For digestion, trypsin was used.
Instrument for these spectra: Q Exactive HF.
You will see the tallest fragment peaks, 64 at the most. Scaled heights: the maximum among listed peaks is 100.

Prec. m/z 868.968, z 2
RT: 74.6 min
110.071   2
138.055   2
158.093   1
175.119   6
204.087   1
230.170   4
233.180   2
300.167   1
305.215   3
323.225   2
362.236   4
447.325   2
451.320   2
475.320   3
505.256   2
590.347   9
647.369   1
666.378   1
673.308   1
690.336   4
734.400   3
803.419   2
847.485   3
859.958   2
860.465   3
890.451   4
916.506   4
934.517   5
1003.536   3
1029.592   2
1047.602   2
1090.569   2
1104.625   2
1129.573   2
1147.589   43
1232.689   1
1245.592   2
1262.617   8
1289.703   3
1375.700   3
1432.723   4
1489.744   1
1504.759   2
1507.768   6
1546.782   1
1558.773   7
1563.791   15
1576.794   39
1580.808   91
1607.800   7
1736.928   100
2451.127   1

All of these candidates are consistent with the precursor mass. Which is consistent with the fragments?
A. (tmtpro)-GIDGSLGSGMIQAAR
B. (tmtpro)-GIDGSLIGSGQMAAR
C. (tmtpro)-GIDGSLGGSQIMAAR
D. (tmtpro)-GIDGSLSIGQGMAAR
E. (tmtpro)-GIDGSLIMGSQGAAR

The peptide is (tmtpro)-GIDGSLSIGQGMAAR (D).

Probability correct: 0.99
Peak annotations: parent at 1736.93 | y12 at 1147.59 | b3 at 590.35 | y13 at 1262.62 | y1 at 175.12 | b7 at 934.52 | y7 at 690.34 | y9 at 890.45 | b7-H2O at 916.51 | b1 at 362.24 | b5 at 734.40 | b6 at 847.49 | b11 at 1289.70 | intact tag at 305.22 | parent-H2O++ 13C at 860.47 | y14 at 1375.70 | y10 at 1003.54 | b2 at 475.32 | b8-H2O at 1029.59 | y8 at 803.42 | y5 at 505.26 | y11 at 1090.57 | b9 at 1104.63 | parent-H2O++ at 859.96 | y12-H2O at 1129.57 | a2 at 447.33 | b8 at 1047.60 | y13-NH3 at 1245.59 | y1-NH3 at 158.09 | y7-NH3 at 673.31 | y3-NH3 at 300.17 | b4 at 647.37 | b10 at 1232.69